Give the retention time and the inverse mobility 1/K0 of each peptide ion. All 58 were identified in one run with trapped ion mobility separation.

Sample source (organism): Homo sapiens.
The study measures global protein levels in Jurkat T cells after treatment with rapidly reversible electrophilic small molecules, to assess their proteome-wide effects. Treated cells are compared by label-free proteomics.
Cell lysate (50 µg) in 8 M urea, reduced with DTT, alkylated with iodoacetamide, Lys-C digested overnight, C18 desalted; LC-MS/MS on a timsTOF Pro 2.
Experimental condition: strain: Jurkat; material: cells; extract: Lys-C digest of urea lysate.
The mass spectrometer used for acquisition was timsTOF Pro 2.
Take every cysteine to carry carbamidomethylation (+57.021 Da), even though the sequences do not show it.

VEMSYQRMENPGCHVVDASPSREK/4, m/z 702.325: 24.1 min, 1/K0 0.896
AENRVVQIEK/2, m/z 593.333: 18.6 min, 1/K0 0.876
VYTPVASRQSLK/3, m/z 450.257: 21.2 min, 1/K0 0.750
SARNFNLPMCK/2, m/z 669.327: 26.6 min, 1/K0 0.931
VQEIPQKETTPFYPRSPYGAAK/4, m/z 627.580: 27.5 min, 1/K0 0.910
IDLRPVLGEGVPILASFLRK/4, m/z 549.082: 50.7 min, 1/K0 0.845
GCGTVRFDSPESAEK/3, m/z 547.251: 21.8 min, 1/K0 0.780
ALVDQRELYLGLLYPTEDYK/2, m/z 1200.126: 43.9 min, 1/K0 1.261
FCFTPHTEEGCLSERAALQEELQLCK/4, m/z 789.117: 35.9 min, 1/K0 0.976
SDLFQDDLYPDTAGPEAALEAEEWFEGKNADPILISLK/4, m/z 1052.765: 53.7 min, 1/K0 1.144
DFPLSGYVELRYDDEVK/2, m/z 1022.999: 40.7 min, 1/K0 1.246
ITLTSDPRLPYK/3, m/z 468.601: 29.2 min, 1/K0 0.784
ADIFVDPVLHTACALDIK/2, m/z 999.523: 42.3 min, 1/K0 1.239
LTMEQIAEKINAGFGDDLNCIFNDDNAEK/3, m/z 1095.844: 51.0 min, 1/K0 1.032
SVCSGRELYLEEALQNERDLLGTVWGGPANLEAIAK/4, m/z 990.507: 49.5 min, 1/K0 1.077
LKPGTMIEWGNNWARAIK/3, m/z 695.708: 37.2 min, 1/K0 0.944
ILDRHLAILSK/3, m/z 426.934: 27.2 min, 1/K0 0.769
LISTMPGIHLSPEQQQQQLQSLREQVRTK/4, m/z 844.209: 33.7 min, 1/K0 1.001
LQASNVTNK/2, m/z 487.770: 15.6 min, 1/K0 0.777
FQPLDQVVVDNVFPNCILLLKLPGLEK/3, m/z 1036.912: 54.2 min, 1/K0 1.056
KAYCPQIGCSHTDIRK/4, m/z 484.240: 18.4 min, 1/K0 0.737
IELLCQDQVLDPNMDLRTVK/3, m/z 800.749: 38.8 min, 1/K0 0.968
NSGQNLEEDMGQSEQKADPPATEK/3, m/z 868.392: 23.6 min, 1/K0 0.985
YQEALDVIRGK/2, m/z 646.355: 27.1 min, 1/K0 0.937
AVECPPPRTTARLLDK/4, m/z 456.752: 22.5 min, 1/K0 0.752
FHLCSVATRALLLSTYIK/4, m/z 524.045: 41.3 min, 1/K0 0.782
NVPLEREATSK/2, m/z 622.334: 18.4 min, 1/K0 0.870
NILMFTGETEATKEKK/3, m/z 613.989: 28.5 min, 1/K0 0.833
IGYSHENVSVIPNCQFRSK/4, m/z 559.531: 27.3 min, 1/K0 0.860
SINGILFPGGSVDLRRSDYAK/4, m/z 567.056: 35.5 min, 1/K0 0.835
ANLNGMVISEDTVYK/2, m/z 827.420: 33.5 min, 1/K0 1.038
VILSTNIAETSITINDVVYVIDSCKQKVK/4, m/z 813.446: 47.3 min, 1/K0 0.994
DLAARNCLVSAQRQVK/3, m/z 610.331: 23.4 min, 1/K0 0.866
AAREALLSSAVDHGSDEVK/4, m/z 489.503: 24.9 min, 1/K0 0.783
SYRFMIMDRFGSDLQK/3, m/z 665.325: 35.3 min, 1/K0 0.905
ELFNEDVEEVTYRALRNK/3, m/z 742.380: 37.1 min, 1/K0 0.925
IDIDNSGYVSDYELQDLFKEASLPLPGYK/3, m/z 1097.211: 50.4 min, 1/K0 1.080
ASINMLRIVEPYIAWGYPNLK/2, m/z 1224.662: 49.5 min, 1/K0 1.268
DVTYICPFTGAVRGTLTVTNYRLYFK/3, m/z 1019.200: 44.4 min, 1/K0 1.191
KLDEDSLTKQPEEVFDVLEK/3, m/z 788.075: 38.1 min, 1/K0 0.920
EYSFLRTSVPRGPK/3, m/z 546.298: 27.4 min, 1/K0 0.822
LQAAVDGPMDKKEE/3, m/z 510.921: 21.3 min, 1/K0 0.786
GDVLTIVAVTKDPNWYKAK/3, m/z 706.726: 36.6 min, 1/K0 0.946
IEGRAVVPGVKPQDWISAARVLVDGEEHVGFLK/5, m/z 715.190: 45.8 min, 1/K0 0.944
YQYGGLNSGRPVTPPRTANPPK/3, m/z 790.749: 23.7 min, 1/K0 0.952
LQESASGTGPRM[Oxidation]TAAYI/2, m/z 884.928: 27.3 min, 1/K0 1.046
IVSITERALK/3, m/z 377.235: 24.9 min, 1/K0 0.705
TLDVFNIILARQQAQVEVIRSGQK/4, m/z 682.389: 42.6 min, 1/K0 0.908
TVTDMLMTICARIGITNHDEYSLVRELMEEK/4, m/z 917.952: 51.1 min, 1/K0 1.082
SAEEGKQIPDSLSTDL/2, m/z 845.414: 32.6 min, 1/K0 1.042
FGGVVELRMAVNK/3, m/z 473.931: 32.0 min, 1/K0 0.807
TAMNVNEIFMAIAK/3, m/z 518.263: 46.9 min, 1/K0 0.775
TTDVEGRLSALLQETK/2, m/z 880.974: 38.0 min, 1/K0 1.154
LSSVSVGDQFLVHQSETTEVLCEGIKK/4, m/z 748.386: 36.3 min, 1/K0 0.962
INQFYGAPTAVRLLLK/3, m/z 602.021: 40.6 min, 1/K0 0.899
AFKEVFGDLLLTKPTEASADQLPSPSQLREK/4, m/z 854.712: 38.8 min, 1/K0 1.060
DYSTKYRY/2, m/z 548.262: 21.0 min, 1/K0 0.848
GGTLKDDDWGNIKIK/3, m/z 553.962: 28.1 min, 1/K0 0.827